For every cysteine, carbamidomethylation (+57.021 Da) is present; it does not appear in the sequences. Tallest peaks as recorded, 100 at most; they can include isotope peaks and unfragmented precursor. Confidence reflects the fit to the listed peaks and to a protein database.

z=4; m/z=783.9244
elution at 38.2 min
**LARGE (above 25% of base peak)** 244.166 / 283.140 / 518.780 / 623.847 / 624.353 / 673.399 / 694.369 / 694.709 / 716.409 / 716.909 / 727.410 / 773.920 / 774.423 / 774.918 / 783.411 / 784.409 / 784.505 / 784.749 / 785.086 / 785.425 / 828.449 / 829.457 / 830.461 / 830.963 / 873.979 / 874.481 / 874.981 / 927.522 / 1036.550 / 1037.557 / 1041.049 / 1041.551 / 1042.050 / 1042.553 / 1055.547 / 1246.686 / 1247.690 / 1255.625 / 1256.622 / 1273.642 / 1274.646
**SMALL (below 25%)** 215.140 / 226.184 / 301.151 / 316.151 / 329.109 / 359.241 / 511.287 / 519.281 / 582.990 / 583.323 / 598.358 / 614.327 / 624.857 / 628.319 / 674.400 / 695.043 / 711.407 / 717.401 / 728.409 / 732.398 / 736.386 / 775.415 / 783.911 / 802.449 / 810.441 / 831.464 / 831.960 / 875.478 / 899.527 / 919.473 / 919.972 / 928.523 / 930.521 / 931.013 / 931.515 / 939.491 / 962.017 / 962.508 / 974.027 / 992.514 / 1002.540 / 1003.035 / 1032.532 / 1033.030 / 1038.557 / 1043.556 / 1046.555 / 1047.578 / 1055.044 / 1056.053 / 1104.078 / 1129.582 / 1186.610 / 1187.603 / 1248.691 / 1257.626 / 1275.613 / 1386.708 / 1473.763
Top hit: TINRLETVDSGSISIDGKPLPHEGKELAR
Estimated confidence: 99%
Modifications: none
Elemental formula: C134H226N40O46
Precursor mass error: +3.5 ppm
Matched intensity: 61%
Measured neutral mass: 3131.668 Da
Interpreted peaks:
m/z 215.140: b2
m/z 301.151: int(DGK)
m/z 316.151: int(TVD)
m/z 359.241: y3
m/z 518.780: y9(2+)
m/z 519.281: y9(2+) iso1
m/z 582.990: y16(3+)
m/z 583.323: y16(3+) iso1
m/z 598.358: b5
m/z 623.847: y11(2+)
m/z 624.353: y11(2+) iso1
m/z 624.857: y11(2+) iso2
m/z 628.319: b12-H2O(2+)
m/z 673.399: y6
m/z 674.400: y6 iso1
m/z 716.409: y13(2+)
m/z 716.909: y13(2+) iso1
m/z 727.410: b6
m/z 728.409: b6 iso1
m/z 773.920: y14(2+)
m/z 774.423: y14(2+) iso1
m/z 774.918: y14(2+) iso2
m/z 775.415: y14(2+) iso3
m/z 802.449: y7
m/z 810.441: b7-H2O
m/z 828.449: b7
m/z 829.457: b7 iso1
m/z 830.461: y15(2+)
m/z 830.963: y15(2+) iso1
m/z 831.464: y15(2+) iso2
m/z 831.960: y15(2+) iso3
m/z 873.979: y16(2+)
m/z 874.481: y16(2+) iso1
m/z 874.981: y16(2+) iso2
m/z 875.478: y16(2+) iso3
m/z 899.527: a8
m/z 927.522: b8
m/z 928.523: b8 iso1
m/z 930.521: y17(2+)
m/z 939.491: y8
m/z 974.027: y18(2+)
m/z 992.514: b19(2+)
m/z 1002.540: y19(2+)
m/z 1003.035: y19(2+) iso1
m/z 1036.550: y9
m/z 1037.557: y9 iso1
m/z 1038.557: y9 iso2
m/z 1129.582: b10
m/z 1186.610: b11
m/z 1246.686: y11
m/z 1247.690: y11 iso1
m/z 1248.691: y11 iso2
m/z 1255.625: b12-H2O
m/z 1256.622: b12-H2O iso1
m/z 1257.626: b12-H2O iso2
m/z 1273.642: b12
m/z 1274.646: b12 iso1
m/z 1386.708: b13
m/z 1473.763: b14

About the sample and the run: The origin of the sample is Streptomyces peucetius subsp. caesius. Biomass lysed in SDS buffer, chloroform-methanol precipitation, RapiGest, DTT/iodoacetamide, trypsin digestion, StageTip C18 desalting; nanoLC (HSS T3 C18) on Q Exactive HF, positive DDA, MaxQuant LFQ. Proteolysis: trypsin. Instrument: Q Exactive HF, HCD.